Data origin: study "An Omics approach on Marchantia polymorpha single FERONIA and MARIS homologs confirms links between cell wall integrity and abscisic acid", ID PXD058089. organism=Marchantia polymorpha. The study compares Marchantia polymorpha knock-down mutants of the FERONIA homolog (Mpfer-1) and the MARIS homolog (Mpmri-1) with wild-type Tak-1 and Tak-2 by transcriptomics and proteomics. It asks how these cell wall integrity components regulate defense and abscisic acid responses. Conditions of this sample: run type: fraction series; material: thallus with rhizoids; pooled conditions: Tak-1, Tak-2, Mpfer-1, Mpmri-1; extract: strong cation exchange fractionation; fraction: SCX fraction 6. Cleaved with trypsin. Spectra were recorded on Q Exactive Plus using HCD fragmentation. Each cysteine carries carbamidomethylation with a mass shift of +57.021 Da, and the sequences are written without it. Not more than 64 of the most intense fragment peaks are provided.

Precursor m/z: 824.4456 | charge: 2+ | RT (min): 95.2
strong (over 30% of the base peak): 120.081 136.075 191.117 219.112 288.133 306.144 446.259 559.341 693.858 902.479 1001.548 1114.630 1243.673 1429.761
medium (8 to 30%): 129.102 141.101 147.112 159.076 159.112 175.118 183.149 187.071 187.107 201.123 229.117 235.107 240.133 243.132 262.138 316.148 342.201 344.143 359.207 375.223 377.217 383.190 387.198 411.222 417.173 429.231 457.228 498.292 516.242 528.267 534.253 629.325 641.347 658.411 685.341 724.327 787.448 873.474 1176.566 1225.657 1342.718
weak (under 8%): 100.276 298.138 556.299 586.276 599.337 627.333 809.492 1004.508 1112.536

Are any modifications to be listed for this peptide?
The answer is no.

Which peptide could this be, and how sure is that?
1. FASVELVDEVIALDK (99%)

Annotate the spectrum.
120.081 → imm. F
129.102 → y1-H2O
147.112 → y1
159.076 → internal AS
159.112 → internal SV-CO
187.107 → internal SV
191.117 → a2
201.123 → internal VE-CO
219.112 → b2
229.117 → internal VE
243.132 → internal EL
262.138 → y2
288.133 → b3-H2O
298.138 → internal SVE-H2O
306.144 → b3
316.148 → internal SVE
342.201 → internal VEL
344.143 → internal VDE
375.223 → y3
387.198 → b4-H2O
429.231 → y4-NH3
446.259 → y4
457.228 → internal ELVD
516.242 → b5-H2O
534.253 → b5
559.341 → y5
629.325 → b6-H2O
658.411 → y6
787.448 → y7
902.479 → y8
1001.548 → y9
1114.630 → y10
1225.657 → y11-H2O
1243.673 → y11
1429.761 → y13